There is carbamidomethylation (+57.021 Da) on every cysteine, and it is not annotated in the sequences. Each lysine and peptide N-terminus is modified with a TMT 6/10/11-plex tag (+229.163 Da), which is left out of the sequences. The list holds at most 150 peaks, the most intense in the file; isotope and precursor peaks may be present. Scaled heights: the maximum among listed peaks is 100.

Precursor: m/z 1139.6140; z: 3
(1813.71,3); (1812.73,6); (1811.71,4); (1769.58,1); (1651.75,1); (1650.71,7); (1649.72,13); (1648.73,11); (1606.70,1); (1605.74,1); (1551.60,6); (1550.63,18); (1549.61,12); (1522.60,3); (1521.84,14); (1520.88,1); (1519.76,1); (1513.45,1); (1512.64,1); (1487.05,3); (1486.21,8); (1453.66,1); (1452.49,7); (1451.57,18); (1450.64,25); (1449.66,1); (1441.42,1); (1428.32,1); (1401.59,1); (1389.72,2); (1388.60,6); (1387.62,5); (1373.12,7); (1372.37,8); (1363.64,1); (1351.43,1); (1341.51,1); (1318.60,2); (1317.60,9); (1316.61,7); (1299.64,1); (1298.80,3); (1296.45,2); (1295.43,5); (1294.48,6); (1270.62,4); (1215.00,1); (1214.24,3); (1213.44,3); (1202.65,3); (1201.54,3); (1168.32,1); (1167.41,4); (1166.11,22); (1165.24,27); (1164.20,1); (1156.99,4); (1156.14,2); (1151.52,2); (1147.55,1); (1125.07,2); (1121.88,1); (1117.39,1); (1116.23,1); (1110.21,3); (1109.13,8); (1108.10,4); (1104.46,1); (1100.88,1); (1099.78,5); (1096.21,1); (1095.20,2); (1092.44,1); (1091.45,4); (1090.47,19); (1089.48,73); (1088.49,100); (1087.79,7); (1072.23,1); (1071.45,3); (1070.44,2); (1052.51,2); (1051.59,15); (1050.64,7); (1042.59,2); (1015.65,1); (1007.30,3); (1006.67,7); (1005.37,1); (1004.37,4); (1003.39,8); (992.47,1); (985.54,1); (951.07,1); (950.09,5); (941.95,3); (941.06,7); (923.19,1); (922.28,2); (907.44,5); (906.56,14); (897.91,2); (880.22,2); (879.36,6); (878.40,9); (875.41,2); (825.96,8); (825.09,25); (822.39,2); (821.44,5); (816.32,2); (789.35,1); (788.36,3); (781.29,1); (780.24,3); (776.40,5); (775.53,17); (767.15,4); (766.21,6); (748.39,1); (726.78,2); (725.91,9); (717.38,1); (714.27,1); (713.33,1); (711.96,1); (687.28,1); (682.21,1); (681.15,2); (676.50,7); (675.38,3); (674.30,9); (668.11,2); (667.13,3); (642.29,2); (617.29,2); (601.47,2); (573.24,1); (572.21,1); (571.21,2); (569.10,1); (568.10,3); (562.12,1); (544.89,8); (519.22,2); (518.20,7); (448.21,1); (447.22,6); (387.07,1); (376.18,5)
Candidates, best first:
- ITENTSQYQGVVVYSMADIPLGFGVAAK (very strong, 99%)
PTMs: only the fixed ones | Formula: C149[13C]8H248N34[15N]2O46S | Precursor mass error: +2.9 ppm | Explained intensity: 55% | Backbone bonds with an ion: 18 of 27 | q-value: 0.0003 | Measured neutral mass: 3415.820 Da | Residues the ladder does not order: I1-T5, S6-Q7, Y8-Q9, G10-V11, S15-M16, G24-V25
Fragment annotation: 376.18 -> y1, 447.22 -> y2, 448.21 -> y2 M+1, 518.20 -> y3, 519.22 -> y3 M+1, 674.30 -> y5, 675.38 -> y5 M+1, 725.91 -> b11(2+), 775.53 -> b12(2+), 788.36 -> b5, 789.35 -> b5 M+1, 821.44 -> y6, 822.39 -> y6 M+1, 825.09 -> b13(2+), 878.40 -> y7, 879.36 -> y7 M+1, 906.56 -> b14(2+), 1003.39 -> b7, 1004.37 -> b7 M+1, 1088.49 -> y9, 1089.48 -> y9 M+1, 1165.24 -> b19(2+), 1201.54 -> y10, 1202.65 -> y10 M+1, 1213.44 -> b20(2+), 1294.48 -> b9, 1295.43 -> b9 M+1, 1316.61 -> y11, 1387.62 -> y12, 1450.64 -> b11, 1451.57 -> b11 M+1, 1486.21 -> b26(2+), 1549.61 -> b12, 1648.73 -> b13, 1649.72 -> b13 M+1, 1811.71 -> b14, 1812.73 -> b14 M+1

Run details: In terms of species, the sample is from Homo sapiens. Conditions of this sample: material: cultured cells (cell lysate); medium: RPMI with 10% FBS. The peptides come from proteins digested with trypsin. Fragment spectra were generated by CID and measured on Orbitrap Fusion Lumos. Expect fragment mass errors of up to 0.5 m/z.